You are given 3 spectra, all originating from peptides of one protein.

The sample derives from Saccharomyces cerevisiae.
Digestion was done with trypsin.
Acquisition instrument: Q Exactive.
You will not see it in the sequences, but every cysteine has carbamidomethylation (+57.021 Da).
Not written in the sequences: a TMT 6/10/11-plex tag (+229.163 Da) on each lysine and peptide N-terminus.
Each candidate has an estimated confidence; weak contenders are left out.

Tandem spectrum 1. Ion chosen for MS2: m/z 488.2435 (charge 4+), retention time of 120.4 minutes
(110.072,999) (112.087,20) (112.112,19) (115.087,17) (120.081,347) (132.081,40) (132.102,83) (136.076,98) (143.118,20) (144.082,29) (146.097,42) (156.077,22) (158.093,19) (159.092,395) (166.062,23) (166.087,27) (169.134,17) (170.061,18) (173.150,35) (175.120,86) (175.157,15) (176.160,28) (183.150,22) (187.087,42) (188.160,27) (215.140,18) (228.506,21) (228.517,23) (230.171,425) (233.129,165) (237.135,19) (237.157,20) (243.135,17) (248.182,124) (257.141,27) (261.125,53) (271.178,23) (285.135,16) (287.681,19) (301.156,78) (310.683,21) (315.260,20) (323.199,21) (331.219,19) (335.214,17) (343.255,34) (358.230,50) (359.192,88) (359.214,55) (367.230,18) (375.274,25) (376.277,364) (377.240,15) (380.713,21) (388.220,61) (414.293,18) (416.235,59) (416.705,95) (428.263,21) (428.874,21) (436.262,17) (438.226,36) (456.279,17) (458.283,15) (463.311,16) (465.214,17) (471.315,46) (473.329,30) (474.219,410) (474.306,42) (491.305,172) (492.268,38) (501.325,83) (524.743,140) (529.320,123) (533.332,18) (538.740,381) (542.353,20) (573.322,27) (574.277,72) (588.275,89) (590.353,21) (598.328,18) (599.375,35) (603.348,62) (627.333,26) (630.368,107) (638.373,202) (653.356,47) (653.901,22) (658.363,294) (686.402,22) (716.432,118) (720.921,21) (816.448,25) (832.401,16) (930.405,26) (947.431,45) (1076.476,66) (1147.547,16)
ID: SREDDDEVHFDK
Confidence: 99%
Annotated peaks:
ion	m/z
y1	376.277
y2	491.305
y3	638.373
y4²⁺	388.220
b2²⁺	237.157
b4²⁺	359.192
b5	832.401
b5²⁺	416.705
b6	947.431
b6²⁺	474.219
b7	1076.476
b7²⁺	538.740
b8²⁺	588.275
y3-H2O²⁺	310.683
b2-NH3	456.279
b6-NH3	930.405
b6-H2O²⁺	465.214
int(VH)	237.135
int(HF-CO)	257.141
int(HF)	285.135
imm(H)	110.072
imm(R-NH3)	112.087
imm(F)	120.081
cleaved tag	230.171

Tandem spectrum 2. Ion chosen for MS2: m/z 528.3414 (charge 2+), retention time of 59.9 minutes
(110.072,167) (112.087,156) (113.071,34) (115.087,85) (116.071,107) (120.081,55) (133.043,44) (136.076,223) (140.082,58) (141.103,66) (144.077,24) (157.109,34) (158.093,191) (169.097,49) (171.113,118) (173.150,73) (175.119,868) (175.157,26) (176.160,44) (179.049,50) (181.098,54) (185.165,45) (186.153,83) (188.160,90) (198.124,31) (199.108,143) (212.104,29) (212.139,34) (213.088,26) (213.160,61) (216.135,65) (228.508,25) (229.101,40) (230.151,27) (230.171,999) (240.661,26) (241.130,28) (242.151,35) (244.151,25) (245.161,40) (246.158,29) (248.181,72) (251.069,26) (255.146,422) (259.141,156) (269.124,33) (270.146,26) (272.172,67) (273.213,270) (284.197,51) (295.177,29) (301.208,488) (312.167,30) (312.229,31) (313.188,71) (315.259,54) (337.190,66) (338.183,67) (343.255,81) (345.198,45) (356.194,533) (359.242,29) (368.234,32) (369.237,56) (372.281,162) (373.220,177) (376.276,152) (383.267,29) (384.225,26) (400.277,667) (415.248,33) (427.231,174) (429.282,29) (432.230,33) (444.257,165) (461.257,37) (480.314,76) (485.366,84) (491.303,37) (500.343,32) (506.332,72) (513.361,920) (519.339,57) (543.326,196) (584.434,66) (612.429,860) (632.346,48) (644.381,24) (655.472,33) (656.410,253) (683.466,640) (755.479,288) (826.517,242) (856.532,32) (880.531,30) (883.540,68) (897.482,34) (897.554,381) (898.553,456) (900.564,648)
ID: AVIVAPTR
Confidence: 99%
Annotated peaks:
ion	m/z
y1	175.119
y3	373.220
y4	444.257
y5	543.326
y6	656.410
y7	755.479
b1	301.208
b2	400.277
b3	513.361
b4	612.429
b5	683.466
y1-H2O	157.109
y1-NH3	158.093
y2-NH3	259.141
y3-NH3	356.194
y4-NH3	427.231
y7-H2O²⁺	369.237
a1	273.213
a2	372.281
a3	485.366
a4	584.434
a5	655.472
precursor-H2O²⁺	519.339
int(AP-CO)	141.103
int(AP)	169.097
int(VA)	171.113
int(PT-H2O)	181.098
int(VI-CO)	185.165
int(PT)	199.108
int(VI)	213.160
int(APT)	270.146
int(IVA)	284.197
int(VIV)	312.229
int(VIVA)	383.267
imm(R-NH3)	112.087
cleaved tag	230.171

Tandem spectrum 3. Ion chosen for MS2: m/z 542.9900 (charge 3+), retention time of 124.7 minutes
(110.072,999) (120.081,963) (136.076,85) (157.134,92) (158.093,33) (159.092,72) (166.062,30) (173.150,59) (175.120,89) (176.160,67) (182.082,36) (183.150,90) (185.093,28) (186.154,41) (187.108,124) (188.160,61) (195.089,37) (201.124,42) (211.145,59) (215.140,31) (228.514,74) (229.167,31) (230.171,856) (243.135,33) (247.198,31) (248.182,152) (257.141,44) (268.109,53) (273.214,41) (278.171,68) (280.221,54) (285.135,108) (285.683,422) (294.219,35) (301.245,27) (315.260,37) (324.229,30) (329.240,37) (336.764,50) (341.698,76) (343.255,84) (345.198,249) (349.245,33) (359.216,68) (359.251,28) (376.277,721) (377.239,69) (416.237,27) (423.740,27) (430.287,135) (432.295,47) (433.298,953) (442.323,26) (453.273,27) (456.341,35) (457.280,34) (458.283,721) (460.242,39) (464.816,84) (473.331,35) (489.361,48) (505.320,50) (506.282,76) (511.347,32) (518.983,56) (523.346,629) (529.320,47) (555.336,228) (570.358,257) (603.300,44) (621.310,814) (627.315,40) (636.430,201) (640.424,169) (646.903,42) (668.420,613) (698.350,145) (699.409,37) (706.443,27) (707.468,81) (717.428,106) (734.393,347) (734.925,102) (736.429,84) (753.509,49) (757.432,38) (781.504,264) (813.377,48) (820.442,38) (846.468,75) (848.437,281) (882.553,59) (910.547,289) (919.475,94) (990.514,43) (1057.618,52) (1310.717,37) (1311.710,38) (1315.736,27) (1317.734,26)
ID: DLPILEFHGK
Confidence: 99%
Annotated peaks:
ion	m/z
y1	376.277
y2	433.298
y3	570.358
y3²⁺	285.683
y4	717.428
y4²⁺	359.216
y5	846.468
y5²⁺	423.740
b1	345.198
b2	458.283
b3	555.336
b4	668.420
b5	781.504
b6	910.547
b7	1057.618
y1-NH3	359.251
a2	430.287
a4	640.424
a5	753.509
a6	882.553
int(LP-CO)	183.150
int(HG)	195.089
int(LP)	211.145
int(LE-CO)	215.140
int(LE)	243.135
int(FH-CO)	257.141
int(FH)	285.135
int(LPI)	324.229
int(PILE)	453.273
imm(H)	110.072
imm(F)	120.081
cleaved tag	230.171

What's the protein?
ATP-dependent RNA helicase MSS116, mitochondrial (MSS116, P15424).

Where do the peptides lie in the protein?
SREDDDEVHFDK (73-84), AVIVAPTR (183-190), DLPILEFHGK (400-409).

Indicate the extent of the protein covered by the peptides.
The coverage comes to 30 of 664 residues, or 5%.